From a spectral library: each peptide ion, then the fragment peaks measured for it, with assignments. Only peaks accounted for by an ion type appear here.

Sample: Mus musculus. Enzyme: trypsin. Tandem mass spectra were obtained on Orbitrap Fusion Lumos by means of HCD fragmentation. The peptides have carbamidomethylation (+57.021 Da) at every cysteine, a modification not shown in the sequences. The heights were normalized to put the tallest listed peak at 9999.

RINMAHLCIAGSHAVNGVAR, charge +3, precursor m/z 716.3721
[
(175.118,1185) = y1
(246.124,676) = internal-LC-CO
(246.154,800) = y2
(274.122,772) = internal-LC
(362.188,5236) = b6²⁺
(402.246,645) = y4
(412.230,2426) = y8²⁺
(418.729,3150) = b7²⁺
(455.744,719) = y9²⁺
(484.257,1145) = y10²⁺
(498.745,9999) = b8²⁺
(516.288,2290) = y5
(519.773,1161) = y11²⁺
(555.289,2486) = b9²⁺
(558.315,529) = a5
(586.313,2690) = b5
(590.805,2788) = b10²⁺
(615.353,4227) = y6
(619.317,1431) = b11²⁺
(653.830,1901) = b12-H2O²⁺
(656.327,1652) = y13²⁺
(662.835,939) = b12²⁺
(686.389,6588) = y7
(695.375,682) = a6
(704.369,864) = y14-NH3²⁺
(710.378,2560) = precursor-H2O³⁺
(710.705,7611) = precursor-NH3³⁺
(712.872,1049) = y14²⁺
(713.373,1074) = y14²⁺ iso1
(722.358,1227) = b13-H2O²⁺
(723.369,4923) = b6
(731.366,1765) = b13²⁺
(766.882,1946) = b14²⁺
(767.384,2192) = b14²⁺ iso1
(781.405,641) = y15²⁺
(816.413,1155) = b15²⁺
(816.914,1364) = y16²⁺
(823.453,3852) = y8
(836.453,2842) = b7
(910.484,2883) = y9
(967.505,8459) = y10
(987.497,1028) = y19-NH3²⁺
(996.488,1453) = b8
(1038.543,9509) = y11
(1109.563,1093) = b9
(1151.627,2970) = y12
(1152.616,2217) = a10
(1180.594,1234) = b10
(1237.611,988) = b11
(1306.640,1314) = b12-H2O
(1311.649,2951) = y13
(1324.663,1503) = b12
]
Match confidence: 99%

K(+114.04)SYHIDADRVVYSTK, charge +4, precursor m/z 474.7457
[
(248.159,1195) = y2
(335.190,1027) = y3
(388.161,1036) = internal-SYH
(426.750,1118) = y7²⁺
(468.579,3980) = y12³⁺
(498.257,1094) = y4
(519.782,4624) = y9²⁺
(522.933,2112) = y13³⁺
(551.944,4900) = y14³⁺
(577.293,9999) = y10²⁺
(633.838,7349) = y11²⁺
(702.365,4185) = y12²⁺
(783.897,1806) = y13²⁺
(818.409,1013) = y14-H2O²⁺
(827.414,3554) = y14²⁺
(1153.584,1122) = y10
]
Match confidence: 99%

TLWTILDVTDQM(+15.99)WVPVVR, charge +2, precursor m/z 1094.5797
[
(159.091,1965) = immonium W
(175.118,1219) = y1
(187.143,915) = a2
(197.128,369) = b2-H2O
(215.138,1052) = b2
(257.159,341) = y2-NH3
(260.140,289) = internal-WT-CO
(270.124,997) = internal-WT-H2O
(274.187,487) = y2
(288.134,571) = internal-WT
(383.207,734) = b3-H2O
(401.217,746) = b3
(443.251,353) = internal-TILD
(453.281,429) = y4-NH3
(470.309,9999) = y4
(484.256,2018) = b4-H2O
(502.265,1194) = b4
(569.375,1067) = y5
(597.336,1199) = b5-H2O
(615.348,421) = b5
(738.430,298) = y6-NH3
(755.451,700) = y6
(843.464,415) = b7
(966.550,1318) = y8-CH4SO
(1030.546,950) = y8
(1081.578,995) = y9-CH4SO
(1145.572,992) = y9
(1182.627,1980) = y10-CH4SO
(1246.620,1963) = y10
(1281.690,1046) = y11-CH4SO
(1345.700,1044) = y11
(1396.724,2126) = y12-CH4SO
(1460.727,2012) = y12
(1509.797,2553) = y13-CH4SO
(1510.789,2890) = y13-CH4SO iso1
(1573.802,2213) = y13
]
Match confidence: 99%

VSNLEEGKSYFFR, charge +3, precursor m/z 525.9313
[
(136.075,865) = immonium Y
(159.112,1527) = a2
(175.118,917) = y1
(186.123,398) = internal-GK
(187.106,1055) = b2
(200.139,1528) = internal-NL-CO
(202.081,1671) = internal-SN
(228.132,696) = internal-NL
(243.133,467) = internal-LE
(259.092,326) = internal-EE
(283.140,392) = b3-H2O
(297.155,386) = internal-SNL-H2O
(315.166,992) = internal-SNL
(322.186,478) = y2
(357.175,355) = internal-NLE
(444.210,474) = internal-SNLE
(452.736,382) = y7²⁺
(469.252,969) = y3
(508.254,854) = y8-H2O²⁺
(517.257,821) = y8²⁺
(572.774,1600) = y9-H2O²⁺
(573.267,753) = y9-NH3²⁺
(581.779,1438) = y9²⁺
(632.315,817) = y4
(638.320,2484) = y10²⁺
(686.831,835) = y11-NH3²⁺
(695.341,4658) = y11²⁺
(701.334,460) = b12²⁺
(719.345,3711) = y5
(729.851,1193) = y12-H2O²⁺
(730.349,2048) = y12-NH3²⁺
(738.857,9999) = y12²⁺
(847.436,606) = y6
(904.464,2873) = y7
(1015.503,432) = y8-H2O
(1033.505,2676) = y8
(1162.550,2458) = y9
(1275.629,449) = y10
]
Match confidence: 99%

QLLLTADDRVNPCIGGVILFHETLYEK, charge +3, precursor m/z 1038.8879
[
(214.154,6597) = a2
(224.138,2598) = b2-H2O
(242.149,7027) = b2
(258.144,1397) = y2-H2O
(337.223,2159) = b3-H2O
(338.208,1926) = b3-NH3
(355.232,8044) = b3
(853.445,1317) = b8-NH3
(903.463,1292) = b17-NH3²⁺
(938.484,1845) = y16²⁺
(1032.904,3730) = precursor-H2O³⁺
(1033.212,6449) = precursor-NH3³⁺
(1123.088,1584) = y19²⁺
(1179.615,3628) = y9
(1180.621,4950) = y20²⁺
(1222.641,3415) = b11-NH3
(1223.638,3920) = b11-NH3 iso1
(1238.139,1737) = y21²⁺
(1239.659,3523) = b11
(1265.152,1074) = y22-NH3²⁺
(1273.652,3983) = y22²⁺
(1292.705,3028) = y10
(1315.657,1816) = y23-NH3²⁺
(1324.172,9920) = y23²⁺
(1371.705,1293) = y24-H2O²⁺
(1380.724,9855) = y24²⁺
(1428.749,2216) = y25-NH3²⁺
(1437.263,9999) = y25²⁺
(1448.789,1407) = y12
(1505.814,5190) = y13
(1618.894,1440) = y14
]
Match confidence: 90%